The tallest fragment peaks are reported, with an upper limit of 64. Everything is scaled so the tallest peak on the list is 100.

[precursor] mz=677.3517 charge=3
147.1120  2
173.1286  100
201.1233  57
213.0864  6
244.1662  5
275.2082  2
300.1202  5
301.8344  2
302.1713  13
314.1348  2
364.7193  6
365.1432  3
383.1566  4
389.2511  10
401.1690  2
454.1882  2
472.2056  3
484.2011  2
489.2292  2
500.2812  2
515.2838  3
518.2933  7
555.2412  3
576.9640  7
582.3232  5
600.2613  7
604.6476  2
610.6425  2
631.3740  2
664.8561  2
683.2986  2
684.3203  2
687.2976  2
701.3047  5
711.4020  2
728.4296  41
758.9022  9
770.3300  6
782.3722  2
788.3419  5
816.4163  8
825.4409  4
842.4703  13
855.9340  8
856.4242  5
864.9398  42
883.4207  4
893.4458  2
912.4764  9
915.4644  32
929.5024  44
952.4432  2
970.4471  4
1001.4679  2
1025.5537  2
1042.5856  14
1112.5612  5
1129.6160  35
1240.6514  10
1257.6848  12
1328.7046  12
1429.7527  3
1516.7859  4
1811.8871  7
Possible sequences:
1. TVTPDSTAQSISNPLENKK (very high, 99%)
Modifications: none
Backbone bonds with an ion: 17 of 18
Measured neutral mass: 2029.033 Da
Interpreted peaks:
147.1120  2 [y1]
173.1286  100 [a2]
201.1233  57 [b2]
213.0864  6 [int. PD]
244.1662  5 [?]
275.2082  2 [y2]
300.1202  5 [int. PDS]
301.8344  2 [?]
302.1713  13 [b3]
314.1348  2 [int. TPD]
364.7193  6 [y6(2+)]
365.1432  3 [?]
383.1566  4 [?]
389.2511  10 [y3]
401.1690  2 [int. TPDS]
454.1882  2 [?]
472.2056  3 [int. PDSTA]
484.2011  2 [?]
489.2292  2 [?]
500.2812  2 [y4-H2O]
515.2838  3 [?]
518.2933  7 [y4]
555.2412  3 [?]
576.9640  7 [y16(3+)]
582.3232  5 [int. PLENK]
600.2613  7 [int. PDSTAQ]
604.6476  2 [?]
610.6425  2 [y17(3+)]
631.3740  2 [y5]
664.8561  2 [y12(2+)]
683.2986  2 [?]
684.3203  2 [b7-H2O]
687.2976  2 [?]
701.3047  5 [?]
711.4020  2 [y6-NH3]
728.4296  41 [y6]
758.9022  9 [y14(2+)]
770.3300  6 [?]
782.3722  2 [?]
788.3419  5 [?]
816.4163  8 [y15(2+)]
825.4409  4 [y7-NH3]
842.4703  13 [y7]
855.9340  8 [y16-H2O(2+)]
856.4242  5 [y16-NH3(2+)]
864.9398  42 [y16(2+)]
883.4207  4 [b9-H2O]
893.4458  2 [?]
912.4764  9 [y8-NH3]
915.4644  32 [y17(2+)]
929.5024  44 [y8]
952.4432  2 [?]
970.4471  4 [b10-H2O]
1001.4679  2 [?]
1025.5537  2 [y9-NH3]
1042.5856  14 [y9]
1112.5612  5 [?]
1129.6160  35 [y10]
1240.6514  10 [y11-NH3]
1257.6848  12 [y11]
1328.7046  12 [y12]
1429.7527  3 [y13]
1516.7859  4 [y14]
1811.8871  7 [y17-H2O]

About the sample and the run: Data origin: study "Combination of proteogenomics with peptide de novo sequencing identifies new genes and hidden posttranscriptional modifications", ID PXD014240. Sample organism: Sordaria macrospora. The proteins had been digested by trypsin.